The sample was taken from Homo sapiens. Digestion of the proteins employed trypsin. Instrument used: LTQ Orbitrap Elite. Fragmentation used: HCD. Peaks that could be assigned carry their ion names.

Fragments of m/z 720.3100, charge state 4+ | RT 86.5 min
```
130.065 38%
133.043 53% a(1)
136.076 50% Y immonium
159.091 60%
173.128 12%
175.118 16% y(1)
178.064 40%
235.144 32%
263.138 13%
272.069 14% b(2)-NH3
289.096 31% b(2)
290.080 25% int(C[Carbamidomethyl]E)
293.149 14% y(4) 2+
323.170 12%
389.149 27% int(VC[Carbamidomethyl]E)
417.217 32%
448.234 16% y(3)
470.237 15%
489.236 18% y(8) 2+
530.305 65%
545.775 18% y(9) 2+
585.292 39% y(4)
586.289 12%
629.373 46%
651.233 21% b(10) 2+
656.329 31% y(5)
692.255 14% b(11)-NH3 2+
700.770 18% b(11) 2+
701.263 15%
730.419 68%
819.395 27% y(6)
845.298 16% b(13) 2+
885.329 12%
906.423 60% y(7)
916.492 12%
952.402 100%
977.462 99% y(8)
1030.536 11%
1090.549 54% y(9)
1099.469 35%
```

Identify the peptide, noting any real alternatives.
{"C[Carbamidomethyl]QQDSC[Carbamidomethyl]HQEQVC[Carbamidomethyl]EVIASYAHLC[Carbamidomethyl]R": "confident"}

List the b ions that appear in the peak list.
b2, b10, b11 and b13.

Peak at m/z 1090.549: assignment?
At m/z 1090.549 the ion is y(9), which denotes the last 9 residues (IASYAHLCR), charge 1+.